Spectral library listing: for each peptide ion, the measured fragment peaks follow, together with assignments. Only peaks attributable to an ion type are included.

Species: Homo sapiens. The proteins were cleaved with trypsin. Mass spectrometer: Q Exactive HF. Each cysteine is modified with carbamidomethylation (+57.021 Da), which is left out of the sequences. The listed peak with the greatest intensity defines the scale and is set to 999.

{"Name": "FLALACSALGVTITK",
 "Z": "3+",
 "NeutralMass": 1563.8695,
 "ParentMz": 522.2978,
 "mz": [147.113, 230.151, 233.163, 240.133, 248.162, 258.146, 261.159, 298.214, 332.197, 361.241, 371.230, 417.287, 445.282, 462.294, 516.317, 561.363, 618.375, 731.476, 802.511, 889.527],
 "intensity": [333, 147, 567, 187, 513, 252, 426, 105, 512, 213, 101, 113, 225, 442, 178, 107, 999, 493, 127, 120],
 "annotation": ["y1", "y2-H2O", "a2", "int GVT-H2O", "y2", "int GVT", "b2", "int LAL", "b3", "y3", "int LGVT", "a4", "b4", "y4", "b5", "y5", "y6", "y7", "y8", "y9"]}
Reliability: confident, 99%

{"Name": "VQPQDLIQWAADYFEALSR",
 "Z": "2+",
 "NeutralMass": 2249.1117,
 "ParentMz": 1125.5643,
 "mz": [175.118, 198.123, 211.109, 226.120, 228.133, 229.118, 242.151, 244.092, 262.149, 341.147, 342.204, 357.178, 375.232, 446.272, 454.229, 470.264, 575.324, 681.356, 722.387, 794.451, 885.442, 1000.479, 1003.486, 1071.507, 1142.544, 1328.631, 1438.674, 1439.673, 1456.708, 1569.773, 1682.875, 1797.914, 2023.002],
 "intensity": [105, 83, 110, 441, 196, 45, 38, 67, 117, 999, 46, 70, 62, 216, 768, 42, 85, 71, 116, 46, 477, 198, 36, 390, 633, 574, 83, 234, 439, 231, 69, 71, 52],
 "annotation": ["y1", "int QP-CO", "b2-NH3", "int QP", "b2", "int DL", "int IQ", "int QD", "y2", "int PQD", "int DLI", "int QDL", "y3", "y4", "int PQDL", "int QDLI", "y5", "b6", "y6", "b7", "y7", "y8", "y17-NH3²⁺", "y9", "y10", "y11", "y12-H2O", "y12-NH3", "y12", "y13", "y14", "y15", "y17"]}
Reliability: confident, 99%